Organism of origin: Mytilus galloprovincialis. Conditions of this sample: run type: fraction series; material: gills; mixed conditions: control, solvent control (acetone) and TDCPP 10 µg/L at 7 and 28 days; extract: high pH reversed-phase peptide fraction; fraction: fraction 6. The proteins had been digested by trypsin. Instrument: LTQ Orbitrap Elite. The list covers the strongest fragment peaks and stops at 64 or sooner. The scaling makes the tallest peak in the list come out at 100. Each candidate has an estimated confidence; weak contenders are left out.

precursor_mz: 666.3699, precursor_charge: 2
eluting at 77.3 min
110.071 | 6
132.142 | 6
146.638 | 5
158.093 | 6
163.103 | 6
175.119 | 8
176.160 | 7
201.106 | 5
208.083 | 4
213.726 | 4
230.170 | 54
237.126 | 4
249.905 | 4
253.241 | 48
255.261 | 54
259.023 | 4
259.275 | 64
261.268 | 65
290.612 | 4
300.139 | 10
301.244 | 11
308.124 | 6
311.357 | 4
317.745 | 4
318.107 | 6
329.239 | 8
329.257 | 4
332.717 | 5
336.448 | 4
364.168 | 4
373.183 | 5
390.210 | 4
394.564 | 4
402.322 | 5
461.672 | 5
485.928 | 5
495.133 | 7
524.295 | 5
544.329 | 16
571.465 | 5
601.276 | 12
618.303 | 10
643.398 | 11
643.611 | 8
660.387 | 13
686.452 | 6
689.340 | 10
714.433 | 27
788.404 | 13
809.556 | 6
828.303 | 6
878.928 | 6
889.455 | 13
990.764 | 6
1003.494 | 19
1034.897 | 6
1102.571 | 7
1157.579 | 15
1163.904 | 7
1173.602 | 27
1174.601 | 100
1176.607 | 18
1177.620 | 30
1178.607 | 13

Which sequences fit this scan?
(+229.16)-VNTVAPMAGSR
How sure: 99%

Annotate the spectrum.
whole tag at 230.170, b5 at 714.433, y10 at 1003.494, b3 at 544.329, y9 at 889.455, y8 at 788.404, y6-NH3 at 601.276, a1 at 301.244, b4 at 643.398, y6 at 618.303, y7 at 689.340, b1 at 329.239, y1 at 175.119, y1-NH3 at 158.093, y4-NH3 at 373.183, y4 at 390.210

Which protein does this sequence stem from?
Peroxisomal multifunctional enzyme type 2 (MGAL_10B024221, A0A8B6HP91), residues 186 to 196.

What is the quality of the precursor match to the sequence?
Theory gives m/z 666.3688; the error is then +1.7 ppm.

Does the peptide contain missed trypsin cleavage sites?
It has none.